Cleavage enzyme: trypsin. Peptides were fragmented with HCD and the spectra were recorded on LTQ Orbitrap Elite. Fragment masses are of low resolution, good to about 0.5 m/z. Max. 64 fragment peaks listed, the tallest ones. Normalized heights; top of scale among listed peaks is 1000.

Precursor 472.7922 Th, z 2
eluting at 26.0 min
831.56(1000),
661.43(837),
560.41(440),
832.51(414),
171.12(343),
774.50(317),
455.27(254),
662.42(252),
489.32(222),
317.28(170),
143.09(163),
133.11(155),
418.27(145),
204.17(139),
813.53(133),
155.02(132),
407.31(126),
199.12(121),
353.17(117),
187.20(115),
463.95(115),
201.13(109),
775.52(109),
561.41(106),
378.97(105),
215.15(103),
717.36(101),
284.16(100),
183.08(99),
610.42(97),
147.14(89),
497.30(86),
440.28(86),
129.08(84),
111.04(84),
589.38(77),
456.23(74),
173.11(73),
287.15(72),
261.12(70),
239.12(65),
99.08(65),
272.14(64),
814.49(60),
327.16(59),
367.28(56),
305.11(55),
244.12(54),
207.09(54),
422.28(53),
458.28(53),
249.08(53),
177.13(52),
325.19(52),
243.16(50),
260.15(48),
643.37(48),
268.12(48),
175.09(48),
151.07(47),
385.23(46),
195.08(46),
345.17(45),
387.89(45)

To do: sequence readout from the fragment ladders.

Neutral precursor mass: 943.570 Da, from m/z 472.7922 at charge 2+.

y series (read from the C-terminus; start 19.018, water plus a proton):
y1 147.14: +128.12 = K/Q
y2 204.17: +57.03 = G
y3 317.28: +113.11 = L/I
y4 418.27: +100.99 = T
y5 489.32: +71.05 = A
y6 560.41: +71.09 = A
y7 661.43: +101.02 = T
y8 774.50: +113.07 = L/I
y9 831.56: +57.06 = G
Subtract the last y ion from the whole peptide (MH+): 113.02 = L/I

The b ions, taken from the N-terminus, build up from a proton (1.007):
b2 171.12: +170.11 = a gap that may be A + V, or G + L/I (this step gives no order)
b3 284.16: +113.04 = L/I
b4 385.23: +101.07 = T

The sequence assigned to this spectrum is IGLTAATLGK, and its computed mass is 943.570 Da. The steps do not tell L from I or K from Q, so the letters chosen there are not shown by the ladders.

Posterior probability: 99%
Fragment assignments: 831.56 y9, 661.43 y7, 560.41 y6, 832.51 y9 isotope, 171.12 b2, 774.50 y8, 662.42 y7 isotope, 489.32 y5, 317.28 y3, 143.09 a2, 418.27 y4, 204.17 y2, 813.53 y9-H2O, 187.20 y2-NH3, 463.95 prec-H2O^2+, 775.52 y8 isotope, 561.41 y6 isotope, 284.16 b3, 610.42 b7-H2O, 147.14 y1, 129.08 y1-H2O, 367.28 b4-H2O, 643.37 y7-H2O, 385.23 b4, 387.89 y8^2+